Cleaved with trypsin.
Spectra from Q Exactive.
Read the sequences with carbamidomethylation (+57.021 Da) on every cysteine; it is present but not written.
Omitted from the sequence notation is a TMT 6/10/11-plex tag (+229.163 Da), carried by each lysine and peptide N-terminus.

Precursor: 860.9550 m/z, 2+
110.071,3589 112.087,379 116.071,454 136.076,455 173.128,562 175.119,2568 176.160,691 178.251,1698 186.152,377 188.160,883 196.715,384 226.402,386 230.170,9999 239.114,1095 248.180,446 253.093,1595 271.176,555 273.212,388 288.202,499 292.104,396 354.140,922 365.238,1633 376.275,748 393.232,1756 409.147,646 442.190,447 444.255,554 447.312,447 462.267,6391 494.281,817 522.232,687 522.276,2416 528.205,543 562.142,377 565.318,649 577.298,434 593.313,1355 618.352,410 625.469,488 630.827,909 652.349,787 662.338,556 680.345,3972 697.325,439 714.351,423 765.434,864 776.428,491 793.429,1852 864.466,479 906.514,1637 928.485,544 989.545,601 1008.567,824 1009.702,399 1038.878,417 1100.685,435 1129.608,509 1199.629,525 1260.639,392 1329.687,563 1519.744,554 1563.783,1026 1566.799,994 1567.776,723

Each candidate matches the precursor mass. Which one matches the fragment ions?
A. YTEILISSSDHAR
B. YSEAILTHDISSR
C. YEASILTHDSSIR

The answer is YEASILTHDSSIR, option C. How many b and y ions does each candidate match? 3 for A, 9 for B and 13 for C.

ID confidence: confident, 99%
Explained peaks: 110.071 = H immonium; 112.087 = R-NH3 immonium; 136.076 = Y immonium; 175.119 = y1; 230.170 = intact tag; 239.114 = int(TH); 253.093 = int(HD); 271.176 = y2-NH3; 288.202 = y2; 354.140 = int(THD); 365.238 = a1; 393.232 = b1; 444.255 = y4-H2O; 462.267 = y4; 494.281 = a2; 522.276 = b2; 565.318 = a3; 577.298 = y5; 593.313 = b3; 652.349 = a4; 662.338 = b4-H2O; 680.345 = b4; 697.325 = y6-NH3; 714.351 = y6; 765.434 = a5; 793.429 = b5; 906.514 = b6; 928.485 = y8; 989.545 = b7-H2O; 1199.629 = y11